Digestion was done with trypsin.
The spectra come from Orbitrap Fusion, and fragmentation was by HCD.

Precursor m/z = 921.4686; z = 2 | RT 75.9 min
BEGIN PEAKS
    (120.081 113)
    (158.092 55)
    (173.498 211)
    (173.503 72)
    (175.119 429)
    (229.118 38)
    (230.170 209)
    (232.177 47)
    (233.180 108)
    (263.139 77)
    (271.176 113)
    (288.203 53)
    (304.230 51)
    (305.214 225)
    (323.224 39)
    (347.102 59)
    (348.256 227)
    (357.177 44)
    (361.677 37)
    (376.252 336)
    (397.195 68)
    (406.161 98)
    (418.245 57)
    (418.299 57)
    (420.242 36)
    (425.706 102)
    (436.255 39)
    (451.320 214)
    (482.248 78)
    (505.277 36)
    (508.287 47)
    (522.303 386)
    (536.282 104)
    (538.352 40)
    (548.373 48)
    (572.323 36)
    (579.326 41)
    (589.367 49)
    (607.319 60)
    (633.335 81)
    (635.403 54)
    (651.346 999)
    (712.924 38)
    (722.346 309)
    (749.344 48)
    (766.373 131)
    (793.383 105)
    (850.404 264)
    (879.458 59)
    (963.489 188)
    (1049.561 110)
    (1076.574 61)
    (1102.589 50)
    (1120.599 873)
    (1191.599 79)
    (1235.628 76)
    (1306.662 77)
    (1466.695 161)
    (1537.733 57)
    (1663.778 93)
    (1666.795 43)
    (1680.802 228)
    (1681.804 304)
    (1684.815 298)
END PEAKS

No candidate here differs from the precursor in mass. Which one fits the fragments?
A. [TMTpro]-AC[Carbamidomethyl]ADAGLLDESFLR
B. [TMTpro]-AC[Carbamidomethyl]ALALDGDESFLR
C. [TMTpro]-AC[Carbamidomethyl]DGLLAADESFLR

A, that is, [TMTpro]-AC[Carbamidomethyl]ADAGLLDESFLR. Matches (b and y ions) = 20 for A, 13 for B and 11 for C.

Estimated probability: 99%
Assignments: 120.081 = F immonium; 158.092 = y1-NH3+; 175.119 = y1+; 229.118 = int. LD; 271.176 = y2-NH3+; 288.203 = y2+; 305.214 = intact tag; 347.102 = int. C[Carbamidomethyl]AD; 348.256 = a1+; 357.177 = int. DAGL; 376.252 = b1+; 418.245 = y3-NH3+; 505.277 = y4-NH3+; 508.287 = a2+; 522.303 = y4+; 536.282 = b2+; 579.326 = a3+; 607.319 = b3+; 633.335 = y5-H2O+; 651.346 = y5+; 722.346 = b4+; 749.344 = y6-NH3+; 766.373 = y6+; 793.383 = b5+; 850.404 = b6+; 879.458 = y7+; 963.489 = b7+; 1049.561 = y9+; 1076.574 = b8+; 1102.589 = y10-H2O+; 1120.599 = y10+; 1191.599 = b9+; 1235.628 = y11+; 1306.662 = y12+; 1466.695 = y13+